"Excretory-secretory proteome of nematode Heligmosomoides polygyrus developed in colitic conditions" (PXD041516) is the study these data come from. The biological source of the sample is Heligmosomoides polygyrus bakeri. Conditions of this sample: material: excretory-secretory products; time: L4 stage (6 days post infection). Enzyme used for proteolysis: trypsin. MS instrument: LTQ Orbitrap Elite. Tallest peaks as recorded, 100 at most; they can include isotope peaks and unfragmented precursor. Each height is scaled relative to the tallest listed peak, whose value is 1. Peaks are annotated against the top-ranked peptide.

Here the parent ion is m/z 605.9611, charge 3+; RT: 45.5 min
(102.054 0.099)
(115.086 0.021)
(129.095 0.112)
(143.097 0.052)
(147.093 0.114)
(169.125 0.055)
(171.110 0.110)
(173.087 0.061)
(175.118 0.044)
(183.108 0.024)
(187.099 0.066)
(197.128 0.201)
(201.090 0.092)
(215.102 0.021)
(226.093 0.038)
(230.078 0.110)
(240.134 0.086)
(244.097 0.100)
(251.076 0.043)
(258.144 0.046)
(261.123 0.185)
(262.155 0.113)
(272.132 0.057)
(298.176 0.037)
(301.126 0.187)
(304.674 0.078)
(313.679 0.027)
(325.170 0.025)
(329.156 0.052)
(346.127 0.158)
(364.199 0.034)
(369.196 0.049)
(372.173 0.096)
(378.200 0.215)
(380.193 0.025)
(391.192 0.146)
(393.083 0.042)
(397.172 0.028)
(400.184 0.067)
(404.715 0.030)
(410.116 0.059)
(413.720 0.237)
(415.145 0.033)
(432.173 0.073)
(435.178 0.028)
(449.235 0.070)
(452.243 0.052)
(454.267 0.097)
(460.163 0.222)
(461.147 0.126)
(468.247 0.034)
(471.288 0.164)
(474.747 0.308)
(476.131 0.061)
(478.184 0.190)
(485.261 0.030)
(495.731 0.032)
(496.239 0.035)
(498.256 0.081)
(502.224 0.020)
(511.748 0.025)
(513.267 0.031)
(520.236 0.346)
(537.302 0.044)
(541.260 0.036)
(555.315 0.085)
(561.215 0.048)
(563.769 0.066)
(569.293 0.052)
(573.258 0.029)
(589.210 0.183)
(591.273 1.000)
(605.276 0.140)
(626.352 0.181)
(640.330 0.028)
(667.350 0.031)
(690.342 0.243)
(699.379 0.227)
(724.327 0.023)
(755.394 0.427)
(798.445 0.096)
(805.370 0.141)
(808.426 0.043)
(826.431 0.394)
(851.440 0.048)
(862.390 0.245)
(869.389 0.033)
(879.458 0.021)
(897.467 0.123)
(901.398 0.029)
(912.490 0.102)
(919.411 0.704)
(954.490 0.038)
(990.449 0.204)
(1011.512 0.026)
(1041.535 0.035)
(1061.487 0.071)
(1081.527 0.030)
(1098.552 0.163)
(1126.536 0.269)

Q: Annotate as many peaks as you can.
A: 175.118 = y1 +R, 391.192 = y3 +ES, 520.236 = y4 +E, 591.273 = y5 +A, 690.342 = y6 +V, 805.370 = y7 +D, 862.390 = y8 +G, 919.411 = y9 +G, 990.449 = y10 +A, 495.731 = y10++, 1061.487 = y11 +A, 258.144 = b2 +KE, 454.267 = b4 +PV, 555.315 = b5 +T, 626.352 = b6 +A, 313.679 = b6++, 755.394 = b7 +E, 378.200 = b7++, 826.431 = b8 +A, 413.720 = b8++, 897.467 = b9 +A, 449.235 = b9++, 954.490 = b10 +G, 1011.512 = b11 +G, 1126.536 = b12 +D, 563.769 = b12++, 502.224 = y4-H2O, 573.258 = y5-H2O, 901.398 = y9-H2O, 240.134 = b2-H2O, 537.302 = b5-H2O, 304.674 = b6-H2O++, 369.196 = b7-H2O++, 808.426 = b8-H2O, 404.715 = b8-H2O++, 879.458 = b9-H2O, 197.128 = PV internal, 215.102 = DV internal, 230.078 = GGD internal, 298.176 = PVT internal, 346.127 = EES internal, 498.256 = PVTAE internal, 569.293 = PVTAEA internal, 102.054 = immonium E

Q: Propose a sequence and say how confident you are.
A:
  KEPVTAEAAGGDVAEESR	99%